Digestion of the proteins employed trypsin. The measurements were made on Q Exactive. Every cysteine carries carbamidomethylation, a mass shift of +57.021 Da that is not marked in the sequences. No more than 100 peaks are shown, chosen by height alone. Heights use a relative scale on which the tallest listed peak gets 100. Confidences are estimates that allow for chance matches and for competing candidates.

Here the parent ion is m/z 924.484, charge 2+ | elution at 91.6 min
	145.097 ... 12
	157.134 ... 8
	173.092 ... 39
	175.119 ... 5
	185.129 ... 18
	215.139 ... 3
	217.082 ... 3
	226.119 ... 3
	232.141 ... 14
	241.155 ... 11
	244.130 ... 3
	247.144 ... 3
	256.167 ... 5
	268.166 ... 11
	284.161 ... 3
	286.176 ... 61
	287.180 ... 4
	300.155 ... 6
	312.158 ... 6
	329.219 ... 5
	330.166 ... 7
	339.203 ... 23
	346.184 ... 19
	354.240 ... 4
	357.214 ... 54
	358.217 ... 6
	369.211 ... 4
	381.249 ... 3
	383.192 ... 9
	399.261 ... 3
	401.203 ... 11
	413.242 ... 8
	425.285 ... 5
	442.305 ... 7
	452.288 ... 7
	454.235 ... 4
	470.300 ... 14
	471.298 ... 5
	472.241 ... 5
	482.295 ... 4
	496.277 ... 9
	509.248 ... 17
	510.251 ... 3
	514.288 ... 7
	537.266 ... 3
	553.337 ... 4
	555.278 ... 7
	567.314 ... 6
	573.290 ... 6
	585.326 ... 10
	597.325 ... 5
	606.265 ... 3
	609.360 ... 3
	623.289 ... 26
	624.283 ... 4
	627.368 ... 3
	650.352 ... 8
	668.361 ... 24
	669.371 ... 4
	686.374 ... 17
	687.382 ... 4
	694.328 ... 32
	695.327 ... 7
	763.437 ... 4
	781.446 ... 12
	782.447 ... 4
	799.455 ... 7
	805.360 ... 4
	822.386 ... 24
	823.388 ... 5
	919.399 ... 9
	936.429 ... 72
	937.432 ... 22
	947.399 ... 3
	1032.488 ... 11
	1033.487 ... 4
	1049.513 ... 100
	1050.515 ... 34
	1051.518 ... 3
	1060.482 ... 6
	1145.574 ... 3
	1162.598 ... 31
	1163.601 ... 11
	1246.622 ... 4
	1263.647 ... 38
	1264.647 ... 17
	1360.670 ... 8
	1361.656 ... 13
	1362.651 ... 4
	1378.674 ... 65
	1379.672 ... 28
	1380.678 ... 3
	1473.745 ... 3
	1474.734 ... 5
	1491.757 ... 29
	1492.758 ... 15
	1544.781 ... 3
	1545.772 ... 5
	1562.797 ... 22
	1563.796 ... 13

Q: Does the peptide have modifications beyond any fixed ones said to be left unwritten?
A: No, nothing to report.

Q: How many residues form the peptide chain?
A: A total of 17 residues.

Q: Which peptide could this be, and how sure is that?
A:
1. TAIALDTILNQANYNGR (confidence 0.99)

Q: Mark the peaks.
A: 145.10 [a2]; 157.13 [int(AI-CO)]; 173.09 [b2]; 175.12 [y1]; 185.13 [int(AI)]; 215.14 [int(TI)]; 217.08 [int(DT)]; 232.14 [y2]; 256.17 [int(AIA)]; 268.17 [b3-H2O]; 286.18 [b3]; 287.18 [b3 iso1]; 300.16 [int(ALD)]; 312.16 [int(LDT-H2O)]; 329.22 [a4]; 330.17 [int(LDT)]; 339.20 [b4-H2O]; 346.18 [y3]; 357.21 [b4]; 358.22 [b4 iso1]; 401.20 [int(ALDT)]; 413.24 [int(IALD)]; 442.31 [a5]; 452.29 [b5-H2O]; 470.30 [b5]; 509.25 [y4]; 510.25 [y4 iso1]; 567.31 [b6-H2O]; 573.29 [y10-NH3++]; 585.33 [b6]; 606.27 [y5-NH3]; 623.29 [y5]; 668.36 [b7-H2O]; 669.37 [b7-H2O iso1]; 686.37 [b7]; 687.38 [b7 iso1]; 694.33 [y6]; 695.33 [y6 iso1]; 781.45 [b8-H2O]; 782.45 [b8-H2O iso1]; 799.46 [b8]; 805.36 [y7-NH3]; 822.39 [y7]; 823.39 [y7 iso1]; 919.40 [y8-NH3]; 936.43 [y8]; 937.43 [y8 iso1]; 1032.49 [y9-NH3]; 1033.49 [y9-NH3 iso1]; 1049.51 [y9]; 1050.52 [y9 iso1]; 1051.52 [y9 iso2]; 1145.57 [y10-NH3]; 1162.60 [y10]; 1163.60 [y10 iso1]; 1246.62 [y11-NH3]; 1263.65 [y11]; 1264.65 [y11 iso1]; 1360.67 [y12-H2O]; 1361.66 [y12-NH3]; 1362.65 [y12-NH3 iso1]; 1378.67 [y12]; 1379.67 [y12 iso1]; 1380.68 [y12 iso2]; 1473.75 [y13-H2O]; 1474.73 [y13-NH3]; 1491.76 [y13]; 1492.76 [y13 iso1]; 1544.78 [y14-H2O]; 1545.77 [y14-NH3]; 1562.80 [y14]; 1563.80 [y14 iso1]

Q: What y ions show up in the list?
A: y1, y2, y3, y4, y5, y6, y7, y8, y9, y10, y11, y12, y13 and y14.

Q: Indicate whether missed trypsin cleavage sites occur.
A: No missed cleavages.

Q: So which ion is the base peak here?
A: At m/z 1049.513 the ion is y9, which denotes the last 9 residues (LNQANYNGR), charge 1+.

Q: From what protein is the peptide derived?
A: ATP synthase subunit alpha (atpA, A1B8N8), residues 176 to 192.